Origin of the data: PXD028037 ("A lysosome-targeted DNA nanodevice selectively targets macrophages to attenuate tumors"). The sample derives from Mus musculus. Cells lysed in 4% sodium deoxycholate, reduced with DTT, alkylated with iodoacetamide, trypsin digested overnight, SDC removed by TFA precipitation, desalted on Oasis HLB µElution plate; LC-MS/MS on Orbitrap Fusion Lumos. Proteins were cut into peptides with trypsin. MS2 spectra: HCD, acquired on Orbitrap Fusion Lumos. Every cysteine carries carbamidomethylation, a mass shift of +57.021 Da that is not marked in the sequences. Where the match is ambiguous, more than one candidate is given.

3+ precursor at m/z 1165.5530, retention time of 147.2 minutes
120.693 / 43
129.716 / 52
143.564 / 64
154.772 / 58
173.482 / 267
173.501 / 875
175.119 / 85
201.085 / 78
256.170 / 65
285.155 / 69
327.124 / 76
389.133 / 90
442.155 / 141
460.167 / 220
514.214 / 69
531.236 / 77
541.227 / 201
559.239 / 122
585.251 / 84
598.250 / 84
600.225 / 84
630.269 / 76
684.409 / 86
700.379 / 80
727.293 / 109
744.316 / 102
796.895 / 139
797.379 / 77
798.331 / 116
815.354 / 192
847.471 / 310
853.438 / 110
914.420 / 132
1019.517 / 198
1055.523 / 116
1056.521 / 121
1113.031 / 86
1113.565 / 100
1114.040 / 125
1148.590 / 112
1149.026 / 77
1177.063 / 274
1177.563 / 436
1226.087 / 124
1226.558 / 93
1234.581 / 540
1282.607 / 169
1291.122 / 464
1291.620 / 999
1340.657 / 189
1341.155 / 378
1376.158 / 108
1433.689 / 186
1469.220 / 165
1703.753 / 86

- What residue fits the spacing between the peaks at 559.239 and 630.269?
  The gap comes to 71.030. The residue that fits is alanine (A), residue mass 71.037.

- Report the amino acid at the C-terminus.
  Arginine, i.e. R.

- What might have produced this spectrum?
  AEGSDVANAVLDGADCIMLSGETAKGDYPLEAVR
Confidence: 99%

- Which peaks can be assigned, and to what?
  * 175.119 = y1
* 684.409 = y6
* 847.471 = y7
* 1019.517 = y9
* 796.895 = y15²⁺
* 853.438 = y16²⁺
* 1055.523 = y19²⁺
* 1113.031 = y20²⁺
* 1177.063 = y22²⁺
* 1234.581 = y23²⁺
* 1291.122 = y24²⁺
* 1340.657 = y25²⁺
* 1376.158 = y26²⁺
* 201.085 = b2
* 460.167 = b5
* 559.239 = b6
* 630.269 = b7
* 744.316 = b8
* 815.354 = b9
* 914.420 = b10
* 1282.607 = y24-NH3²⁺
* 327.124 = b4-H2O
* 442.155 = b5-H2O
* 541.227 = b6-H2O
* 727.293 = b8-NH3
* 798.331 = b9-NH3
* 285.155 = int(VAN)
* 389.133 = int(EGSD)
* 1177.563 = y22²⁺+i
* 1291.620 = y24²⁺+i
* 1341.155 = y25²⁺+i